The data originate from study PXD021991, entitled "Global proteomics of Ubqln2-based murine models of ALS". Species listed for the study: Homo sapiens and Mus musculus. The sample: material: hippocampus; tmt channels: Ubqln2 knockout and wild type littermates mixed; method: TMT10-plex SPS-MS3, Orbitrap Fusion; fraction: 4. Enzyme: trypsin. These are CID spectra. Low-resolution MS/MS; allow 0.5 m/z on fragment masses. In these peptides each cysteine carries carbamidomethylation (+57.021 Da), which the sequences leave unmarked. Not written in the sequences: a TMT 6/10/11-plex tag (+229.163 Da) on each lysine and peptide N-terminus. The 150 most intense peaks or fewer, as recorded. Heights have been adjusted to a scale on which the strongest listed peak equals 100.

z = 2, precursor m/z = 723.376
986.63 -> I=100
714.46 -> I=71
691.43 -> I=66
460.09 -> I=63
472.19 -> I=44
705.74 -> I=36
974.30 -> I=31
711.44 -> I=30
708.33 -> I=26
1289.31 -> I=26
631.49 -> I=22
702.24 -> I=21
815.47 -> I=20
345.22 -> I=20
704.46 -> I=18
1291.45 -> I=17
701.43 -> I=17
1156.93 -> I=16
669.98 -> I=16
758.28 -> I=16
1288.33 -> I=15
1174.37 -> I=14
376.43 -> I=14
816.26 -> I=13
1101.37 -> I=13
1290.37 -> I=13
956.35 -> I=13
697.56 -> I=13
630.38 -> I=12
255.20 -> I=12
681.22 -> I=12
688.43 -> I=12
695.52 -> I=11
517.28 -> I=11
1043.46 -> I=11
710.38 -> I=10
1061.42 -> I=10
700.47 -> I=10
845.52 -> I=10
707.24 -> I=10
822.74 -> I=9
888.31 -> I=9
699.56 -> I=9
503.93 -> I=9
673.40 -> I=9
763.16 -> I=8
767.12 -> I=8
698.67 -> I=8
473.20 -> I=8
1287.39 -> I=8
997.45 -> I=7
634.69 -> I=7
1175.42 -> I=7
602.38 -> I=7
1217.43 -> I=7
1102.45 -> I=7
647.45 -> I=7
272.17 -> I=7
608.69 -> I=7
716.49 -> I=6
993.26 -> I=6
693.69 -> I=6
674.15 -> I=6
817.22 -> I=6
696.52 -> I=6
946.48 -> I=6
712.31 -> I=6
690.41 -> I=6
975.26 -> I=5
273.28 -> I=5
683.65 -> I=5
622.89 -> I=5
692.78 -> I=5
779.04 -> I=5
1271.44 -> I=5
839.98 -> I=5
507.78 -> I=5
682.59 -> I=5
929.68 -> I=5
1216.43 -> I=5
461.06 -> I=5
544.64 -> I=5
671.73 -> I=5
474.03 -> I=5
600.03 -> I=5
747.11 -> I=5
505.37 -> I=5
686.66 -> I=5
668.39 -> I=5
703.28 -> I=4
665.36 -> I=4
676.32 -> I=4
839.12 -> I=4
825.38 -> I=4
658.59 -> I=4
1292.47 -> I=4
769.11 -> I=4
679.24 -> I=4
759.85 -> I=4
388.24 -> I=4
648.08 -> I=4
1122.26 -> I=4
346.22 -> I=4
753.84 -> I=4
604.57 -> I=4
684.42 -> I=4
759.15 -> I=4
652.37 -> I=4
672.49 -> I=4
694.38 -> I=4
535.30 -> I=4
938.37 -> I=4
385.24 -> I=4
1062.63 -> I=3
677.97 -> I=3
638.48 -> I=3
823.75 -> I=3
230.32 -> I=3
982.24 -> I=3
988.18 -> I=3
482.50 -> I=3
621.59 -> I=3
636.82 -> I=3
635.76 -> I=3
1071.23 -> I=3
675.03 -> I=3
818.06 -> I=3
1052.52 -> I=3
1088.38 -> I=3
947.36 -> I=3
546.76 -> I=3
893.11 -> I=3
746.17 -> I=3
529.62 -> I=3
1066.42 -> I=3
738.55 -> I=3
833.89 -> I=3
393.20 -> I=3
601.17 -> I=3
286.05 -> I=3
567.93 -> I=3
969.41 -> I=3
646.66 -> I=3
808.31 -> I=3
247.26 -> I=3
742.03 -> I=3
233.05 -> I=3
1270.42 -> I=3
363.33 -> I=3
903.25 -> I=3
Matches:
#1 DDGIQSESLPR: 0.99
PTMs: only the fixed ones | Formula: C57[13C]4H101N16[15N]O23 | Share of listed intensity explained: 33% | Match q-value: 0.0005 | Protein: Tau-tubulin kinase 2 (Ttbk2, Q3UVR3)
Matched peaks: 472.19: y4, 816.26: y7, 986.63: y9, 1101.37: y10, 345.22: b1, 460.09: b2, 758.28: b5, 974.30: b7, 1061.42: b8, 1174.37: b9, 1271.44: b10, 969.41: y9-NH3, 956.35: b7-H2O, 1043.46: b8-H2O, 714.46: p-H2O 2+, 461.06: b2 isotope, 473.20: y4 isotope, 759.15: b5 isotope, 817.22: y7 isotope, 975.26: b7 isotope, 1102.45: y10 isotope, 1175.42: b9 isotope